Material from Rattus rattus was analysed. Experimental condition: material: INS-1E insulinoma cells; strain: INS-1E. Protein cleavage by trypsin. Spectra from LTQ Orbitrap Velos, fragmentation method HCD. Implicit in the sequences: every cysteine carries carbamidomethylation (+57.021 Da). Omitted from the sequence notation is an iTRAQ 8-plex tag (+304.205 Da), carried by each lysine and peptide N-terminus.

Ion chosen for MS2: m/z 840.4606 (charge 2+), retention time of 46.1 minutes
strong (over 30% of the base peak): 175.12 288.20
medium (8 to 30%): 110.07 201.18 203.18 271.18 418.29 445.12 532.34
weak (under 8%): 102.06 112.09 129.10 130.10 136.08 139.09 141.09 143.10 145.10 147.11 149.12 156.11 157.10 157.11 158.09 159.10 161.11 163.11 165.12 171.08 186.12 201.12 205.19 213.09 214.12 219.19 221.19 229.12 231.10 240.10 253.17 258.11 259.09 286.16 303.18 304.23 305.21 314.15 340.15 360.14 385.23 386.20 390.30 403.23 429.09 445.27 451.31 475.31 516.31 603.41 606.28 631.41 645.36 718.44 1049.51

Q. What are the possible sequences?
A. LGGVSSTEELDIR (high)

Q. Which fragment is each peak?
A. y2 288.20, y1 175.12, b1 418.29, y2-NH3 271.18, b3 532.34, y1-NH3 158.09, b2 475.31, a1 390.30, tag ion 305.21, GGV internal 214.12, y4 516.31, LD-CO internal 201.12, b4 631.41, y5 645.36, a4 603.41, EE internal 259.09, TE internal 231.10, LD internal 229.12, y3-NH3 386.20, R-NH3 immonium 112.09, TEE internal 360.14, GV internal 157.10, y3-H2O 385.23, y1-H2O 157.11, E immonium 102.06, y3 403.23, b5 718.44, TE-H2O internal 213.09, GV-CO internal 129.10, y9 1049.51

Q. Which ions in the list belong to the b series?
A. b1, b2, b3, b4 and b5.